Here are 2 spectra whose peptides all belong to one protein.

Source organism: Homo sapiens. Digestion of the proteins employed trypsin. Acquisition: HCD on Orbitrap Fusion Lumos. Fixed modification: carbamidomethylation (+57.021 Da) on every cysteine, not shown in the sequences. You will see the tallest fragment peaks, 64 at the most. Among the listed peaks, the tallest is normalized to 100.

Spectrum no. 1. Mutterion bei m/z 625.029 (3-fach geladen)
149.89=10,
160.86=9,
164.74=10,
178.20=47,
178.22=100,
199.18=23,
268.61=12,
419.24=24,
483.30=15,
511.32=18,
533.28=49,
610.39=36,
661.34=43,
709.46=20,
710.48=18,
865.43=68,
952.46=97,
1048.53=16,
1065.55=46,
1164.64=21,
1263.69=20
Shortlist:
#1 ILQGVVVVLSGFQNPFR	99%
Fragment annotation: 199.18: a2 | 419.24: y3 | 511.32: b5 | 533.28: y4 | 610.39: b6 | 661.34: y5 | 709.46: b7 | 865.43: y7 | 952.46: y8 | 1048.53: y9-17 | 1065.55: y9 | 1164.64: y10 | 1263.69: y11

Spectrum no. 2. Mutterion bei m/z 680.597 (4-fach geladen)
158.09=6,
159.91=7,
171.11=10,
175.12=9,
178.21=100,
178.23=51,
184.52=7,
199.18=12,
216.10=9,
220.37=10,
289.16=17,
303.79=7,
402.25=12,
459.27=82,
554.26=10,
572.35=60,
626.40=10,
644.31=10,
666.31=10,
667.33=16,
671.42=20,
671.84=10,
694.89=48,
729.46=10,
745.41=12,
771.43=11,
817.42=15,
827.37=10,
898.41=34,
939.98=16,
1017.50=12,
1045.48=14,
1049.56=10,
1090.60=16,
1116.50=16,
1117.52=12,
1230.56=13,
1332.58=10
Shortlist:
#1 DSTHLICAFANTPK[+114.0429]YSQVLGLGGR	99%
Fragment annotation: 158.09: y1-17 | 171.11: int LG | 175.12: y1 | 216.10: int NT | 289.16: y3 | 402.25: y4 | 459.27: y5 | 554.26: b5 | 572.35: y6 | 666.31: b12(2+) | 671.42: y7 | 694.89: y12(2+) | 745.41: y13(2+) | 817.42: int PK[+114.0429]YSQV | 827.37: b7 | 898.41: b8 | 1045.48: b9 | 1230.56: b11

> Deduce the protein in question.
DNA repair protein XRCC1 (XRCC1, P18887).

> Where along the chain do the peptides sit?
ILQGVVVVLSGFQNPFR (319-335), DSTHLICAFANTPKYSQVLGLGGR (356-379).

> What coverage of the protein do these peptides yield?
41 out of 633 residues (6%).